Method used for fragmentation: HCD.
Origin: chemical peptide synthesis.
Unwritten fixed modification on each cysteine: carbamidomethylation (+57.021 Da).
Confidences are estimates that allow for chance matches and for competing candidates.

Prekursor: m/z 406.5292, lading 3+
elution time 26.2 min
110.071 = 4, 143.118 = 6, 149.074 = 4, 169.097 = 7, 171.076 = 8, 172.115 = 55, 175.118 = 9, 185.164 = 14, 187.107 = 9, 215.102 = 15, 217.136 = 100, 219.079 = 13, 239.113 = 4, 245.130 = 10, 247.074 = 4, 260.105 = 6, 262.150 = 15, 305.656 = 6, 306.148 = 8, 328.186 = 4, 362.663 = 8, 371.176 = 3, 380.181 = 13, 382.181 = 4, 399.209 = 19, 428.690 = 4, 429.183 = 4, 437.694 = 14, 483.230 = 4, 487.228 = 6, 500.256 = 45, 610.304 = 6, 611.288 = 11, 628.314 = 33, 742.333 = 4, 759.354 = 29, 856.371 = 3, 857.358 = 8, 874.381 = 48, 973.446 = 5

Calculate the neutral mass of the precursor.
Subtract 1.00728 from the m/z and multiply the result by 3: 1216.566 Da.

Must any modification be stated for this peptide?
The answer is no.

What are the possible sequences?
1. MIVDMQTHSR (very strong)

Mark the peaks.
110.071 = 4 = imm H, 143.118 = 6 = unknown, 149.074 = 4 = unknown, 169.097 = 7 = unknown, 171.076 = 8 = unknown, 172.115 = 55 = unknown, 175.118 = 9 = y1, 185.164 = 14 = unknown, 187.107 = 9 = internal-VD-CO, 215.102 = 15 = internal-VD, 217.136 = 100 = a2, 219.079 = 13 = internal-DM-CO, 239.113 = 4 = internal-TH, 245.130 = 10 = b2, 247.074 = 4 = internal-DM, 260.105 = 6 = internal-MQ, 262.150 = 15 = y2, 305.656 = 6 = y5-H2O^2+, 306.148 = 8 = y5-NH3^2+, 328.186 = 4 = internal-IVD, 362.663 = 8 = unknown, 371.176 = 3 = y6-H2O^2+, 380.181 = 13 = y6^2+, 382.181 = 4 = y3-NH3, 399.209 = 19 = y3, 428.690 = 4 = y7-H2O^2+, 429.183 = 4 = y7-NH3^2+, 437.694 = 14 = y7^2+, 483.230 = 4 = y4-NH3, 487.228 = 6 = y8^2+, 500.256 = 45 = y4, 610.304 = 6 = y5-H2O, 611.288 = 11 = y5-NH3, 628.314 = 33 = y5, 742.333 = 4 = y6-NH3, 759.354 = 29 = y6, 856.371 = 3 = y7-H2O, 857.358 = 8 = y7-NH3, 874.381 = 48 = y7, 973.446 = 5 = y8

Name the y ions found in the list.
y1, y2, y3, y4, y5, y6, y7 and y8.

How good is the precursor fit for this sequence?
Calculated m/z 406.5304 implies an error of -2.9 ppm.